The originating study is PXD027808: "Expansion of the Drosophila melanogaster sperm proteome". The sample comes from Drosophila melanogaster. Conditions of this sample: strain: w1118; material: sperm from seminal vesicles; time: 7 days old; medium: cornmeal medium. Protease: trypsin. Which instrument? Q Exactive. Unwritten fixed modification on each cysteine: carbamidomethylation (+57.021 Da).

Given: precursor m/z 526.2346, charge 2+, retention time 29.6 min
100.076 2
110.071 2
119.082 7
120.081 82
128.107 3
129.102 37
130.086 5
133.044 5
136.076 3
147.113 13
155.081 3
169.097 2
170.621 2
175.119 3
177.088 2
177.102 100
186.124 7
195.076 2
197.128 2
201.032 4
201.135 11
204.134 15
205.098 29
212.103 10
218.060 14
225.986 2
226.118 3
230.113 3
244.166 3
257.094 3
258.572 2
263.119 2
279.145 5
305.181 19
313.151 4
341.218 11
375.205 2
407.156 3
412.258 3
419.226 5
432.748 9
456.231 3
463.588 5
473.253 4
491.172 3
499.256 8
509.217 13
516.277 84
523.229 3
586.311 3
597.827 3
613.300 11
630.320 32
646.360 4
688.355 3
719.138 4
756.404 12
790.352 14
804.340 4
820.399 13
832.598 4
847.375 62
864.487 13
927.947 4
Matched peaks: [(120.081, "imm(F)"), (129.102, "y1-H2O"), (130.086, "y1-NH3"), (133.044, "imm(C(cam))"), (147.113, "y1"), (177.102, "a2"), (186.124, "y2-H2O"), (204.134, "y2"), (205.098, "b2"), (212.103, "int. NP"), (218.060, "int. GC"), (305.181, "y3"), (313.151, "int. PNT"), (419.226, "y4"), (499.256, "y5-NH3"), (516.277, "y5"), (613.300, "y6-NH3"), (630.320, "y6"), (790.352, "y7"), (847.375, "y8")]
Proposed sequence: GFGCNPNTGK (almost certain, 99%)
PTMs: only the fixed ones
Molecular formula: C43H66N14O15S
Monoisotopic mass: 1050.4553 Da
Intensity explained: 73%
Bond coverage: 8 of 9
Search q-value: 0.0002